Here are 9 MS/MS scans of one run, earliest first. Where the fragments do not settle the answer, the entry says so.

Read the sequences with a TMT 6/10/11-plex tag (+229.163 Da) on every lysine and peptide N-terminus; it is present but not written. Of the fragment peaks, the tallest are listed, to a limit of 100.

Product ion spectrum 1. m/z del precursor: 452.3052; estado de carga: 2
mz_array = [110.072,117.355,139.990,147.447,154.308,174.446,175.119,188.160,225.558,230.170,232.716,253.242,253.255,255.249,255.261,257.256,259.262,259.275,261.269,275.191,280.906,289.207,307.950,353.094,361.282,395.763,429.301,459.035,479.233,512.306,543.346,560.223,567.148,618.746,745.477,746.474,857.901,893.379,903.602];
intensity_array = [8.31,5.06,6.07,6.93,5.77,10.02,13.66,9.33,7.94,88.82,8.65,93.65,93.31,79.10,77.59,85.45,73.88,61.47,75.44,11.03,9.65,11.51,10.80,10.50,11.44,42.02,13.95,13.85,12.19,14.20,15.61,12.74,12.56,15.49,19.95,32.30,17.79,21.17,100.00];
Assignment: not identified

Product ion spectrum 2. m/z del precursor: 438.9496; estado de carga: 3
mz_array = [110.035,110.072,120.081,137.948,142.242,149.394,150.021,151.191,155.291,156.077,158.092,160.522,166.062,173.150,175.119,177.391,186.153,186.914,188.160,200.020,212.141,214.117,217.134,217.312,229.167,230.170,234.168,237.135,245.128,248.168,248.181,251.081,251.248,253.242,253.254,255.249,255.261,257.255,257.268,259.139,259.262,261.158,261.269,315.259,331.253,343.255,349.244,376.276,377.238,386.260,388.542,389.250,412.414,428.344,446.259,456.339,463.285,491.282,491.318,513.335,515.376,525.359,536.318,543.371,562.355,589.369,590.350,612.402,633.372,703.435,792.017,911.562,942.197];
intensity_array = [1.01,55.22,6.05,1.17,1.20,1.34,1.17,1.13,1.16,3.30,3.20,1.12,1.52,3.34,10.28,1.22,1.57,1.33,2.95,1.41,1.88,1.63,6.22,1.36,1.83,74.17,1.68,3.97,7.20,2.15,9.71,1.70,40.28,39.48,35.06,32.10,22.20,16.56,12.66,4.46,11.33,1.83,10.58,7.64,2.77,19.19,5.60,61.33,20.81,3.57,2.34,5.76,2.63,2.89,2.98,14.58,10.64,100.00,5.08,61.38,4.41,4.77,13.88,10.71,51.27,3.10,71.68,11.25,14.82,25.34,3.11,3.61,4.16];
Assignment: FNVLVHK
Estimated probability: 0.85
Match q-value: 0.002
Species: Pisum sativum
Residues whose order the peaks leave open: none
Fragment matches: y1 = 376.28, y2 = 513.34, y3 = 612.40, b1 = 377.24, b2 = 491.28, b3 = 590.35, b4 = 703.44, a1 = 349.24, a2 = 463.29, a3 = 562.36, internal NV = 214.12, internal VH = 237.14, H immonium = 110.07, F immonium = 120.08, tag ion = 230.17
Likely co-fragmented peptide: LLSHPFLTR [z=3] - y1 = 175.12, y3 = 389.25, b2 = 456.34, y4 = 536.32, b3 = 543.37, y5 = 633.37

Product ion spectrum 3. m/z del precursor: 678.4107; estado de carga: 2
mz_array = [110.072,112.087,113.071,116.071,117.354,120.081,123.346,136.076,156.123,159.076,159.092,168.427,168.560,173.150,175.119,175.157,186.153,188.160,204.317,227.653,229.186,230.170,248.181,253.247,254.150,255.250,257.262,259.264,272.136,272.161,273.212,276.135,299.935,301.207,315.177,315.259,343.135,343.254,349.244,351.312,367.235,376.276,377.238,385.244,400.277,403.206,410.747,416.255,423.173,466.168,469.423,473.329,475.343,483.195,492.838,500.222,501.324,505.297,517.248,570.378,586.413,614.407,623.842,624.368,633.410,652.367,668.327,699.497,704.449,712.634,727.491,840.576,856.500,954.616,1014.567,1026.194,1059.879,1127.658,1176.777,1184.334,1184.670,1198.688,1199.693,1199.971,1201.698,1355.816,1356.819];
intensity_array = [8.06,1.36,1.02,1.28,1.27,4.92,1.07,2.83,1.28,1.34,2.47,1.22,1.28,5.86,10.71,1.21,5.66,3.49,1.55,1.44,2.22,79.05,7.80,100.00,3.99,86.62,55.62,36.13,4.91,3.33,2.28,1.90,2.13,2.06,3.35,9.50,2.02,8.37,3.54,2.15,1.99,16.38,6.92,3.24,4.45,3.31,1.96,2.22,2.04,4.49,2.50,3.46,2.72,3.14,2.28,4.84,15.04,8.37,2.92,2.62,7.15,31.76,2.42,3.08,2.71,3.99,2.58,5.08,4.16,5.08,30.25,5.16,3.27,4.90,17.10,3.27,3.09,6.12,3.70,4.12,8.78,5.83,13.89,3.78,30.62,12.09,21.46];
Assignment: FQFASAVK
Estimated probability: 0.75
Fragment matches: y1 = 376.28, y2 = 475.34, y4 = 633.41, y5 = 704.45, b1 = 377.24, b2 = 505.30, b3 = 652.37, a1 = 349.24, a3 = 624.37, p = 1355.82, F immonium = 120.08, tag ion = 230.17
Likely co-fragmented peptide: LGTLLINNNR [z=2] - y1 = 175.12, b2 = 400.28, y3 = 403.21, b3 = 501.32, y4 = 517.25, b4 = 614.41, b5 = 727.49, b6 = 840.58, y7 = 856.50, b7 = 954.62, y9 = 1014.57

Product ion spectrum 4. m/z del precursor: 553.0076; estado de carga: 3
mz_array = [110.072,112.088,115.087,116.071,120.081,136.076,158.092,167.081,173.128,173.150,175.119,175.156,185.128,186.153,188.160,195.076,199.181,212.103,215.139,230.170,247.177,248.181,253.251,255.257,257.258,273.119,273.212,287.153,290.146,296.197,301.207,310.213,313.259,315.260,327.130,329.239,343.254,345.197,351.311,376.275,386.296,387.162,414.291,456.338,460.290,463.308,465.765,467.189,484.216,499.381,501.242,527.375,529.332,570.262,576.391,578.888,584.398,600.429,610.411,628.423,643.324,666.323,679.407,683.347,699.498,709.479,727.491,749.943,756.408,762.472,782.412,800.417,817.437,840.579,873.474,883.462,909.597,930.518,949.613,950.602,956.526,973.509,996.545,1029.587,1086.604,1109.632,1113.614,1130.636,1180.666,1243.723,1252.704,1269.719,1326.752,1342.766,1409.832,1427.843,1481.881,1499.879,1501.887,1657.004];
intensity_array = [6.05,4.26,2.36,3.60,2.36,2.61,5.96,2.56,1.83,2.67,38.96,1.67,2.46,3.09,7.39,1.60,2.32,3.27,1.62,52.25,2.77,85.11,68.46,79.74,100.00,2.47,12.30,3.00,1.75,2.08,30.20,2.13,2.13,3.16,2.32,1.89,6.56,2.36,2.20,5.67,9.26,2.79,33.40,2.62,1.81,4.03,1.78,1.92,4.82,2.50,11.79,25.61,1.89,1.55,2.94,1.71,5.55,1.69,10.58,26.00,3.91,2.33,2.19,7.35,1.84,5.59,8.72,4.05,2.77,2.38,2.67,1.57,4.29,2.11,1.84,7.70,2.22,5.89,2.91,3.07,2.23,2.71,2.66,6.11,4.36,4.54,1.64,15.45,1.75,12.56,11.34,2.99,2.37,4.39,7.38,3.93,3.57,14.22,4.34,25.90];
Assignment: LALTVLIGSAAVGSR
Estimated probability: 0.50
Fragment matches: y1 = 175.12, y9 = 817.44, y10 = 930.52, y10²⁺ = 465.77, y11 = 1029.59, y12 = 1130.64, y13 = 1243.72, b1 = 343.25, b2 = 414.29, b3 = 527.38, b4 = 628.42, b5 = 727.49, b6 = 840.58, y1-NH3 = 158.09, y9-NH3 = 800.42, y12-NH3 = 1113.61, b4-H2O = 610.41, b5-H2O = 709.48, a1 = 315.26, a2 = 386.30, a3 = 499.38, a4 = 600.43, a5 = 699.50, R-NH3 immonium = 112.09, tag ion = 230.17

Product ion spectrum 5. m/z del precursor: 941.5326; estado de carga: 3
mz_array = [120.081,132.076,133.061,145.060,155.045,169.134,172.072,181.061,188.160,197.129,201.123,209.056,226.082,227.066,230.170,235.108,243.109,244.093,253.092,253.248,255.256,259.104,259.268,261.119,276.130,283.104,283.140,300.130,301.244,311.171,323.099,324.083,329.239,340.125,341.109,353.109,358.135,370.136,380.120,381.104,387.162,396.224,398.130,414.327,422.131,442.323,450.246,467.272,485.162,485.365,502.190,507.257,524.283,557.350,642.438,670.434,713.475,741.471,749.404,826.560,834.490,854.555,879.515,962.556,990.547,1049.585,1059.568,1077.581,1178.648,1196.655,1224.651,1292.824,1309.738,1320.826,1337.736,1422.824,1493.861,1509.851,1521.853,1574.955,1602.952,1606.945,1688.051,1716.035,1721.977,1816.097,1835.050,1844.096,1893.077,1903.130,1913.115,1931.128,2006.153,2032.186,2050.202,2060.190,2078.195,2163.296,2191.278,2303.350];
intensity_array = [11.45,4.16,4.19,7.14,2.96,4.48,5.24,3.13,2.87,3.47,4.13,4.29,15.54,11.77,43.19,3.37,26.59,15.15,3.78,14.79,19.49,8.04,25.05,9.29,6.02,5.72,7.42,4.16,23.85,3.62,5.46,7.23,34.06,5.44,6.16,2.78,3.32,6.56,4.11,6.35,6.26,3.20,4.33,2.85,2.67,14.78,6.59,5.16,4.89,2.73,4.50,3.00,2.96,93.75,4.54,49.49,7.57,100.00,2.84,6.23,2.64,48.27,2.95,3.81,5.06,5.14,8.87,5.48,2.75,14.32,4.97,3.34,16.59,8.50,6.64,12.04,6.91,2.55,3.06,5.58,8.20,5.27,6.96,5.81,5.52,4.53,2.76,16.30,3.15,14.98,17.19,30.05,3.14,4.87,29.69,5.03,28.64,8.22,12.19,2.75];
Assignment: no reliable match

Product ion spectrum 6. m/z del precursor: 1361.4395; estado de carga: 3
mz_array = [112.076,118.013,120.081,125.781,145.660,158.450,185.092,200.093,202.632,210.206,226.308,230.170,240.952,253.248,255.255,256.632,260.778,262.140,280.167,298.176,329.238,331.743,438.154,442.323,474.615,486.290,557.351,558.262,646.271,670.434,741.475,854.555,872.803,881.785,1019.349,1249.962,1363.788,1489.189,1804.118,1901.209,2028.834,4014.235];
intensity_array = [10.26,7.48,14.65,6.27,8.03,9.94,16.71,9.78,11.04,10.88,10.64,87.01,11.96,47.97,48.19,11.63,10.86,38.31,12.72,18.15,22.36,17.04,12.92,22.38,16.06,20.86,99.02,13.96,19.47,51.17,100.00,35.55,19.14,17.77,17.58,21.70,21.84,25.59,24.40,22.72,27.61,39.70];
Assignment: none found

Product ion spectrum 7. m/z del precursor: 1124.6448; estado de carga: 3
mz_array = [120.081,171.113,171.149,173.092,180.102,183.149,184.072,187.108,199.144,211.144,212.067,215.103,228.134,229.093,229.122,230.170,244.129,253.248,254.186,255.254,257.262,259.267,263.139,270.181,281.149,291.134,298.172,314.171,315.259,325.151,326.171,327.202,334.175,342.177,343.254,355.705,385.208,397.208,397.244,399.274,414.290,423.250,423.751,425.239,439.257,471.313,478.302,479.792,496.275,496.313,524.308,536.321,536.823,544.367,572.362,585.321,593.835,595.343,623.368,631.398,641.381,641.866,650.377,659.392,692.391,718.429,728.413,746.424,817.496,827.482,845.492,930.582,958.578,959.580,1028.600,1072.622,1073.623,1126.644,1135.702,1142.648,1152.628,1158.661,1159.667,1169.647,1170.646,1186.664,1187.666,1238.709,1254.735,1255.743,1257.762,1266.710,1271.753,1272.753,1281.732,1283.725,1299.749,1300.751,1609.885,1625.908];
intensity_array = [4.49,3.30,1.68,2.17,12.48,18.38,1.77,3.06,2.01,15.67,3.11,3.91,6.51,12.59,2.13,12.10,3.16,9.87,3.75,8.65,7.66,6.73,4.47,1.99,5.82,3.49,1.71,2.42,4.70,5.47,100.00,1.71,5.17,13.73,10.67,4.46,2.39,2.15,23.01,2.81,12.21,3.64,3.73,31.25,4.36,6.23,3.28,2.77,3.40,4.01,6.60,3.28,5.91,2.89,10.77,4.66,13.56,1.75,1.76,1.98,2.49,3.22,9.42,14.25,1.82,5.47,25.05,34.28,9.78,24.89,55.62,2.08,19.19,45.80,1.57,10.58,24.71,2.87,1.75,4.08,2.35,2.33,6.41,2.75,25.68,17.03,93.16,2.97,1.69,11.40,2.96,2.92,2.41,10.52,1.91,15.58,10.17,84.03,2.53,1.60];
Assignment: no peptide assigned

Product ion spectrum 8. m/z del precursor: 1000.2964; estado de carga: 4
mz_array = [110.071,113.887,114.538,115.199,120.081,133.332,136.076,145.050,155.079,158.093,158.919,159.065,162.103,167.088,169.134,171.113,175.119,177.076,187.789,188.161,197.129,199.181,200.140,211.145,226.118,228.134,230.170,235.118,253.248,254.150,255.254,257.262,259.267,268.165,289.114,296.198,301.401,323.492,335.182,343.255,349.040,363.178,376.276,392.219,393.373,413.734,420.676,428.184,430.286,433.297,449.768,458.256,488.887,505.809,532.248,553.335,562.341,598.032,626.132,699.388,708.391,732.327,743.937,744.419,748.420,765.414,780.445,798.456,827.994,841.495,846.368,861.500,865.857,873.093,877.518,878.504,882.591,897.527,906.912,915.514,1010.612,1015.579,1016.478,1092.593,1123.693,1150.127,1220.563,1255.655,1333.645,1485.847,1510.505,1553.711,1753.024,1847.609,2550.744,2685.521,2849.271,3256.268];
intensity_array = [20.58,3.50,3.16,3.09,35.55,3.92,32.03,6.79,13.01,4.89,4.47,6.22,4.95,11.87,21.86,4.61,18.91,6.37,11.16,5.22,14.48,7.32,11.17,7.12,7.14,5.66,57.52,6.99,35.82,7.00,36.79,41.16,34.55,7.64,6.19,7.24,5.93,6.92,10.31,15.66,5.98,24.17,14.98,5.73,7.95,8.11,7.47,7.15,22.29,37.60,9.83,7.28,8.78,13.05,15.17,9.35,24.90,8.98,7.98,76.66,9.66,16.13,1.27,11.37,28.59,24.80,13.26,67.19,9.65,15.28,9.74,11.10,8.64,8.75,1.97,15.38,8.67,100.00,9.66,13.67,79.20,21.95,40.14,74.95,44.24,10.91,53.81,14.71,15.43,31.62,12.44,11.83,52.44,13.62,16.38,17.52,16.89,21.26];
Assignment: unidentified

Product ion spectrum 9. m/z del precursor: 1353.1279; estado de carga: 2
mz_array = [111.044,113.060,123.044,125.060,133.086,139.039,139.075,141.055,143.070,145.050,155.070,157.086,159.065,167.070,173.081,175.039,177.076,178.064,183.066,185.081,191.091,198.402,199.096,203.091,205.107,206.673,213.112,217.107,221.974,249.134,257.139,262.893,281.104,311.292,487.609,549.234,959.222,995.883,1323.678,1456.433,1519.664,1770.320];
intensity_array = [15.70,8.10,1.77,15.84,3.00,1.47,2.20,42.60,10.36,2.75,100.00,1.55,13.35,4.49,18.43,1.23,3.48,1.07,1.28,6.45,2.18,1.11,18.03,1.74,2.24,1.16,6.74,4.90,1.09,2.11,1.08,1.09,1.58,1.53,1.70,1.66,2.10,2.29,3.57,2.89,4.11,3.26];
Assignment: none found

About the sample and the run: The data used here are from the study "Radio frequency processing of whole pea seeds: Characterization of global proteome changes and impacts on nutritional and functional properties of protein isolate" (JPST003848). The sample derives from Lathyrus oleraceus subsp. oleraceus. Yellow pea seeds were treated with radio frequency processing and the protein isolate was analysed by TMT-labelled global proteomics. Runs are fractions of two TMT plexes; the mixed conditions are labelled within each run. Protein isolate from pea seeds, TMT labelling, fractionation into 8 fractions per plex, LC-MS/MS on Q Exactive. Conditions of this sample: material: seed protein isolate. Digest: trypsin. The measurements were made on Q Exactive.